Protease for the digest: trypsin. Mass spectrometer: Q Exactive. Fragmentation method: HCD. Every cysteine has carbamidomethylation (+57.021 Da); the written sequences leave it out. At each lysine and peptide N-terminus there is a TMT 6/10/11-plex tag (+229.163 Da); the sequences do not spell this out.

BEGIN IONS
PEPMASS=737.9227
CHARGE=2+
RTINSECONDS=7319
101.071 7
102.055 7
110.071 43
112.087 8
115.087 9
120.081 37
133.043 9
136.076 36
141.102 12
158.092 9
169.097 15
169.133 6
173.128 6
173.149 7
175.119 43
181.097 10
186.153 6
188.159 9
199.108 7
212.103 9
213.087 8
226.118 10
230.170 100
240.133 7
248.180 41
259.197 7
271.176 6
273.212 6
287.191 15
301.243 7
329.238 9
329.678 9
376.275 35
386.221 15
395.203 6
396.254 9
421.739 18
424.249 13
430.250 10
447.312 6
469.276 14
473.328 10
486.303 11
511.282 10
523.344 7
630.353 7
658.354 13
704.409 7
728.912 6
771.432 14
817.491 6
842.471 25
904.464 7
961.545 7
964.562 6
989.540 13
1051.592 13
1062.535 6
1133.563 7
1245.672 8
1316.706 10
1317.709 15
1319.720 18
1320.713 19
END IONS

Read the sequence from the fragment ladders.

Neutral mass 1473.831 Da (precursor m/z 737.9227, 2+).

Reading from the C-terminal end, the y series starts at water plus a proton (19.018):
y1 175.119: +156.101 = R
y(n) 486.303: +311.184 = residues not identified by this step
y(n) 704.409: +218.106 = a gap that may be A + F (this step gives no order)
y(n) 817.491: +113.082 = L/I
y(n) 964.562: +147.071 = F
y(n) 1051.592: +87.030 = S
Subtract the last y ion from the whole peptide (MH+): 423.25 = a gap that may be G + H, after taking off the terminal +229.16 (this step gives no order)

b series from the N-terminal end, starting value H+ (1.007):
b1 287.191: +286.184 = G with the terminal +229.16
b2 424.249: +137.058 = H
b3 511.282: +87.033 = S
b4 658.354: +147.072 = F
b5 771.432: +113.078 = L/I
b6 842.471: +71.039 = A
b7 989.540: +147.069 = F

That gives GHSFLAF[311.184]R; these steps do not settle the rest. Each L may be isoleucine.

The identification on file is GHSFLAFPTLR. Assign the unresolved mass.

PTL weighs 311.185, for the gap of 311.184.
Whole peptide: calculated 1473.830 Da, measured 1473.831.

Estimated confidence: secure
Marked peaks: 110.071 is immonium H, 112.087 is immonium R-NH3, 120.081 is immonium F, 158.092 is y(1)-NH3, 175.119 is y(1), 230.170 is whole tag, 259.197 is a(1), 271.176 is y(2)-NH3, 287.191 is b(1), 386.221 is b(5)(2+), 396.254 is a(2), 421.739 is b(6)(2+), 424.249 is b(2), 469.276 is y(4)-NH3, 486.303 is y(4), 511.282 is b(3), 630.353 is a(4), 658.354 is b(4), 704.409 is y(6), 728.912 is parent-H2O(2+), 771.432 is b(5), 817.491 is y(7), 842.471 is b(6), 961.545 is a(7), 964.562 is y(8), 989.540 is b(7), 1051.592 is y(9)